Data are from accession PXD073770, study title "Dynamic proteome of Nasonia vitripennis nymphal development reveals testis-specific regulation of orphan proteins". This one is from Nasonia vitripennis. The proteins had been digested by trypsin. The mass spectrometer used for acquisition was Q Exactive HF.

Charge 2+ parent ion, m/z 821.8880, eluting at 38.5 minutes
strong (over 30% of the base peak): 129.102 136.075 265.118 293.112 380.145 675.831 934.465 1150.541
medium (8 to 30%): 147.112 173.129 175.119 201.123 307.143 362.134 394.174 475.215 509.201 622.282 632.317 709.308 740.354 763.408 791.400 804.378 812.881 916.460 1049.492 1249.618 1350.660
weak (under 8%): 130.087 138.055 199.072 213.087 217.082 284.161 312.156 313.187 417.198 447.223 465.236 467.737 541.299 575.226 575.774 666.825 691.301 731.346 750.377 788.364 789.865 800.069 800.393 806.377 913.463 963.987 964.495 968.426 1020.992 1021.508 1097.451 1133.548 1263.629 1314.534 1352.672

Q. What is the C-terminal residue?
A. That is lysine (K).

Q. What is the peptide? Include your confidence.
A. {"YESLTDPSKLDSC[Carbamidomethyl]K": "almost certain, 99%"}

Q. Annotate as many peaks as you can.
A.
y8	934.47
y10	1150.54
b2	293.11
a2	265.12
b3	380.15
imm Y	136.08
y12^2+	675.83
y1-18	129.10
y12	1350.66
b3-18	362.13
y9	1049.49
y3	394.17
int SL	201.12
y1	147.11
int SL-28	173.13
y4	509.20
y5	622.28
b4-18	475.22
b6	709.31
y13^2+	740.35
y2	307.14
y8-18	916.46
parent-18^2+	812.88
y11^2+	632.32
y10^2+	575.77
y1-17	130.09
y8^2+	467.74
y11	1263.63
int SLTD	417.20
int PSKLD	541.30
int ES	217.08
b6-18	691.30
int DP	213.09
int ES-18	199.07
y13-18^2+	731.35
y12-18^2+	666.83
int PSK	313.19
y6	750.38

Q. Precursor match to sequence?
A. m/z (calc) = 821.8851; error = +3.6 ppm.

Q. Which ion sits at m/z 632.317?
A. What appears at m/z 632.317 is y11^2+, namely the last 11 residues (LTDPSKLDSCK), charge 2+.

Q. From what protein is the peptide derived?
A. Heat shock protein 83 (A0A7M7J988), residues 57 to 70.